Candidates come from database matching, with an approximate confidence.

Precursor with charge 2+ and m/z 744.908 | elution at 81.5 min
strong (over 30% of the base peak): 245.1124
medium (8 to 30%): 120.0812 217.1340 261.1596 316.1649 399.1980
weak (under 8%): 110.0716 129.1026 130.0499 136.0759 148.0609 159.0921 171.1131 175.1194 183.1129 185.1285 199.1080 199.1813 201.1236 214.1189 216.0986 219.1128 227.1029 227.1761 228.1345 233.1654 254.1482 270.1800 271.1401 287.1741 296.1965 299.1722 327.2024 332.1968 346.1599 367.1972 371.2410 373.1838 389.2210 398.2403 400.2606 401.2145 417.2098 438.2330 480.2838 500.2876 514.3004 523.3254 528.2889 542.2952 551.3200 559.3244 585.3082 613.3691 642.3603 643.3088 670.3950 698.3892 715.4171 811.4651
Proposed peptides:
1) LFALNVGLPFATPE - 0.99
PTMs: none; Molecular formula: C72H109N15O19; Calculated mass: 1487.8024 Da; Share of listed intensity explained: 74%; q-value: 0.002; Source protein: Bifunctional polynucleotide phosphatase/kinase (Pnkp, Q9JLV6); Protein positions: 311-324; Species: Mus musculus; Observed mass: 1487.801 Da; Termini: one end was not made by the enzyme; Residues the ladder does not order: L1-F2, L4-N5, V6-G7, L8-A11
Peak assignments: 120.0812 (imm F), 130.0499 (y1-H2O), 148.0609 (y1), 171.1131 (internal-GL), 185.1285 (internal-AL), 199.1080 (internal-TP), 214.1189 (internal-NV), 219.1128 (internal-FA), 227.1029 (y2-H2O), 228.1345 (internal-LN), 233.1654 (a2), 245.1124 (y2), 261.1596 (b2), 270.1800 (internal-VGL), 271.1401 (internal-NVG), 299.1722 (internal-ALN), 316.1649 (internal-PFA), 327.2024 (internal-LNV), 332.1968 (b3), 346.1599 (y3), 398.2403 (internal-ALNV), 417.2098 (internal-PFAT), 542.2952 (b5-NH3), 559.3244 (b5), 643.3088 (y6-H2O), 698.3892 (b7-NH3), 715.4171 (b7), 811.4651 (b8-NH3)

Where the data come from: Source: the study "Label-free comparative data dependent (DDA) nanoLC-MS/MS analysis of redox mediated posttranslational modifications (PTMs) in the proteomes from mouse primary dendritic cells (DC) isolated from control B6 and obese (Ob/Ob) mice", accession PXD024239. Sample organism: Mus musculus. The protease used was trypsin. The data come from Q Exactive HF.